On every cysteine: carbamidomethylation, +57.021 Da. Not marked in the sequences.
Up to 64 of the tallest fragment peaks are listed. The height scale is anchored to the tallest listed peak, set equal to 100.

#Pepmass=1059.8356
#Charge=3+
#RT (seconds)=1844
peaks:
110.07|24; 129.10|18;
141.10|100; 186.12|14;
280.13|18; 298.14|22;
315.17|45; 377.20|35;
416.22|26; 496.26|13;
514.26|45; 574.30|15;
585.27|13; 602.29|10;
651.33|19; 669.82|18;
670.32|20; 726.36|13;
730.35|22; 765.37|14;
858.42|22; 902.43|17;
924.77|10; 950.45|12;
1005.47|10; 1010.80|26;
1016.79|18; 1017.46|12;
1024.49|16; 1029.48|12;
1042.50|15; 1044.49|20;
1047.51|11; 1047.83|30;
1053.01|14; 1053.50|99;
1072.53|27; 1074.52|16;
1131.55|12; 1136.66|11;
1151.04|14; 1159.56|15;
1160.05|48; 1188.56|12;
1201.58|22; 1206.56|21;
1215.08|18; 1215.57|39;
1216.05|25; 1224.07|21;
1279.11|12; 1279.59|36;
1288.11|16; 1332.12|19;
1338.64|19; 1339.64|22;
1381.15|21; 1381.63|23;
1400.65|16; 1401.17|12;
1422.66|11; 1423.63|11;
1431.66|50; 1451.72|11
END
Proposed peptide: KEKW[+31.9898]QQGNTFTCSVLHEGLHNHHTEK [0.35]
Observed mass: 3176.485 Da
Labelled peaks: 377.20 y3, 514.26 y4, 651.33 y5, 765.37 y6, 902.43 y7, 1072.53 y9, 1201.58 y10, 1338.64 y11, 669.82 y11²⁺, 1451.72 y12, 726.36 y12²⁺, 1053.50 b17²⁺, 1401.17 b23²⁺, 129.10 y1-H2O, 496.26 y4-H2O, 1151.04 y20-NH3²⁺, 1044.49 b17-H2O²⁺, 110.07 immonium H, 670.32 y11²⁺ M+1, 1339.64 y11 M+1

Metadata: The analysed material came from Homo sapiens. Proteins were subjected to digestion with trypsin. The instrument in this experiment was Q Exactive; ions were fragmented by HCD.